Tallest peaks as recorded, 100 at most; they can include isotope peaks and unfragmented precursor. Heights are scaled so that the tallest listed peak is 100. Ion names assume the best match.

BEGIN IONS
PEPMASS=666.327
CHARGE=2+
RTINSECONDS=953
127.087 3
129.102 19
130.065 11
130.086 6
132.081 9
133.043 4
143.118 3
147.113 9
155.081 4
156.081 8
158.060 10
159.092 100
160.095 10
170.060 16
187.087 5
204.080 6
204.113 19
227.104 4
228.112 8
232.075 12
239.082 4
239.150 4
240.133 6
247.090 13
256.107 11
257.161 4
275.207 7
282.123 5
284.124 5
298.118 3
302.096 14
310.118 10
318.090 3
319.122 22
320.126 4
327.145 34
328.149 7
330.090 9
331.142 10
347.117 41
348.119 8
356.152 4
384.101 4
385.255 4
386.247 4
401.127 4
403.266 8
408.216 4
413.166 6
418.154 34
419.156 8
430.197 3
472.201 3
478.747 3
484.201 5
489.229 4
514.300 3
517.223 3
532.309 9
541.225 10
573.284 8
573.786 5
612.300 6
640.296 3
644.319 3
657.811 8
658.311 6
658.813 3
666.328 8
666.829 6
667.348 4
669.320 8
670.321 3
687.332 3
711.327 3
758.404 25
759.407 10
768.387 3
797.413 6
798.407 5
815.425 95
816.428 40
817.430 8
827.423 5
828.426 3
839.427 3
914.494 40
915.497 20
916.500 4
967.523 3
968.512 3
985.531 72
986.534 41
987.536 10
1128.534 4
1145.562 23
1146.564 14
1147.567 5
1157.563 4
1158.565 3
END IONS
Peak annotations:
127.09  GP-CO internal
129.10  y1-H2O
130.09  y1-NH3
133.04  imm C(cam)
147.11  y1
155.08  GP internal
159.09  imm W
160.10  imm W isotope
204.08  C(+57.02)A-CO internal
227.10  PE internal
232.08  C(+57.02)A internal
257.16  QK internal
275.21  y2
284.12  GPE internal
319.12  a2
320.13  a2 isotope
331.14  C(+57.02)AV internal
347.12  b2
348.12  b2 isotope
385.26  y3-H2O
403.27  y3
408.22  y7(2+)
413.17  GPEE internal
418.15  b3
419.16  b3 isotope
484.20  PEEQ internal
489.23  a4
514.30  y4-H2O
517.22  b4
532.31  y4
573.28  y10(2+)
573.79  y10(2+) isotope
612.30  PEEQK internal
644.32  y5-NH3
657.81  p-NH3(2+)
658.31  p-NH3(2+) isotope
658.81  p-NH3(2+) 2nd isotope
666.33  p(2+)
666.83  p(2+) isotope
758.40  y6
759.41  y6 isotope
797.41  y7-H2O
798.41  y7-NH3
815.43  y7
816.43  y7 isotope
817.43  y7 2nd isotope
914.49  y8
915.50  y8 isotope
916.50  y8 2nd isotope
967.52  y9-H2O
968.51  y9-NH3
985.53  y9
986.53  y9 isotope
987.54  y9 2nd isotope
1128.53  y10-NH3
1145.56  y10
1146.56  y10 isotope
1147.57  y10 2nd isotope
Peptide call: WC(+57.02)AVGPEEQKK
Confidence: high, 99%
Chemical formula: C58H90N16O18S
Calculated monoisotopic mass: 1330.6340 Da
Intensity explained: 74%
Observed mass: 1330.639 Da
Specificity: one end was not made by the enzyme
Order taken from the database: P6-E7

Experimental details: The enzyme used for digestion was trypsin. Measured on Orbitrap Exploris 480.